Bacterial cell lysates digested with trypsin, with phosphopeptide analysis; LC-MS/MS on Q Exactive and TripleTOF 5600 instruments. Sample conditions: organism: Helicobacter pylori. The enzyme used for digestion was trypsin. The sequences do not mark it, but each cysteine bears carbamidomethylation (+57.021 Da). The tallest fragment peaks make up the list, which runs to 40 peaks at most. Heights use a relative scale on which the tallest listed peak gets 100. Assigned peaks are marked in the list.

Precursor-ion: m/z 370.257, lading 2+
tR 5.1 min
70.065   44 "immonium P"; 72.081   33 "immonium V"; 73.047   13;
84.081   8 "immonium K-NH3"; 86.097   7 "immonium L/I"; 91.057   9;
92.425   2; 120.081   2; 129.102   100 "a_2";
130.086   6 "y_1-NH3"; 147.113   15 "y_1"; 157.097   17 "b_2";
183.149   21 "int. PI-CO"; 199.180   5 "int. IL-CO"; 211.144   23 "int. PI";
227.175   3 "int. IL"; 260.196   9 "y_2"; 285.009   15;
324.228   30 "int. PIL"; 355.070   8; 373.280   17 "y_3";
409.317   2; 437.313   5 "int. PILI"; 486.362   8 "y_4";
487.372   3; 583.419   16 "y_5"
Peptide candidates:
* GVPILIK (99%)
Mods: none
Formula: C36H66N8O8
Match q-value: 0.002
Protein: Glutamyl-tRNA(Gln) amidotransferase subunit A (gatA, P56114)
Residues: 47-53
Organism: Helicobacter pylori
Precursor neutral mass: 738.499 Da
Order taken from the database: G1-V2